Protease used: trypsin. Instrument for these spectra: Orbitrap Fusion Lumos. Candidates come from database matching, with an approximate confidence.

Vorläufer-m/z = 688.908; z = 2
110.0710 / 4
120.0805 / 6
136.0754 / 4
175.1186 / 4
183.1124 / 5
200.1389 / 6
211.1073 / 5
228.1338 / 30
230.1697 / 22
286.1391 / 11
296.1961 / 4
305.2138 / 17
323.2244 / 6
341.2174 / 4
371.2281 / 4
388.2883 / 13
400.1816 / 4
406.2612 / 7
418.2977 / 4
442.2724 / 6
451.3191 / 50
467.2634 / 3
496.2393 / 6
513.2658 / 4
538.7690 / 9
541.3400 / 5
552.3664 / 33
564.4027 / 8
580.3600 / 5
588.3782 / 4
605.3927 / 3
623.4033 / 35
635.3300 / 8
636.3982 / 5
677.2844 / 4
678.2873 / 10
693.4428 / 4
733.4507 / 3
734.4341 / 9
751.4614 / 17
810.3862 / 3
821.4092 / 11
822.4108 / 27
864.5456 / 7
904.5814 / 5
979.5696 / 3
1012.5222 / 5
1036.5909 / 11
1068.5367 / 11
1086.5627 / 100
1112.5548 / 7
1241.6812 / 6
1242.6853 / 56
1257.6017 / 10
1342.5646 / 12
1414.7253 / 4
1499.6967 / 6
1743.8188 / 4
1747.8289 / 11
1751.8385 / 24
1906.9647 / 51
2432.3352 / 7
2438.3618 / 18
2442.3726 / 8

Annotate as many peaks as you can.
451.3191: y(1), 552.3664: y(2), 623.4033: y(3), 751.4614: y(4), 864.5456: y(5), 979.5696: y(6), 1036.5909: y(7), 228.1338: b(2), 341.2174: b(3), 513.2658: b(5), 605.3927: y(3)-H2O, 733.4507: y(4)-H2O, 734.4341: y(4)-NH3, 211.1073: b(2)-NH3, 496.2393: b(5)-NH3, 200.1389: a(2), 286.1391: int IGD, 400.1816: int NIGD, 305.2138: whole tag

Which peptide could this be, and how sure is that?
LNIGDLQATK[+304.2071] (0.99)

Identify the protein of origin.
26S proteasome non-ATPase regulatory subunit 13 (Psmd13, Q9WVJ2), residues 123 to 132.

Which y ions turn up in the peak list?
y1, y2, y3, y4, y5, y6 and y7.

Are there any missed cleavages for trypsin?
No.